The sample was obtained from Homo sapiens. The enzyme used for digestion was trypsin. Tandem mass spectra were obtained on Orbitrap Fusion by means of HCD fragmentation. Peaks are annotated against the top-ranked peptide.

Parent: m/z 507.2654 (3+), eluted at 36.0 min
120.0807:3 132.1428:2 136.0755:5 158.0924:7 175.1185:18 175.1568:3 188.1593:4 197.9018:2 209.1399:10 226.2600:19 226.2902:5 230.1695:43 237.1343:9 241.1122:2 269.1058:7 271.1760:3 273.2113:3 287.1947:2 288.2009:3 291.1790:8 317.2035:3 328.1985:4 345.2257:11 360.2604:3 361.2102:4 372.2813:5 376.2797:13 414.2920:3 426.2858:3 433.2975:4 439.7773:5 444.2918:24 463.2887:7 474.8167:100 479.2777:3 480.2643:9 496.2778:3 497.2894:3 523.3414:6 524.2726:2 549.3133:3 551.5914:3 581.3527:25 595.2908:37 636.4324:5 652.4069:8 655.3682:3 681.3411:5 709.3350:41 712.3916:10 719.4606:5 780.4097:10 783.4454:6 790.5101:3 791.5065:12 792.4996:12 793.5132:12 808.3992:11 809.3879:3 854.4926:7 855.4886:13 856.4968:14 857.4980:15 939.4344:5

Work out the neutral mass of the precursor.
It is 1518.774 Da, since (m/z − 1.00728) × 3 gives that value.

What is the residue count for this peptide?
11 residues in total.

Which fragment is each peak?
y(1) (175.1185), y(2) (288.2009), y(3) (345.2257), y(4) (444.2918), y(5) (581.3527), y(5)(2+) (291.1790), y(6) (712.3916), b(1) (317.2035), b(2) (480.2643), b(3) (595.2908), b(4) (709.3350), b(5) (808.3992), b(6) (939.4344), y(1)-NH3 (158.0924), y(2)-NH3 (271.1760), y(3)-NH3 (328.1985), a(4) (681.3411), a(5) (780.4097), Imm-Y (136.0755), whole tag (230.1695)

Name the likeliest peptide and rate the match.
(+229.16)-SYDNVMHVGLR
Probability correct: 0.99
Also possible: none close

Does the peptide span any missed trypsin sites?
Missed cleavages: none.

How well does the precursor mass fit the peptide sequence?
m/z calculated: 507.2678. Resulting error: -4.7 ppm.

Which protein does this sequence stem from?
Mitogen-activated protein kinase kinase kinase 4 (MAP3K4, Q9Y6R4), residues 1327 to 1337.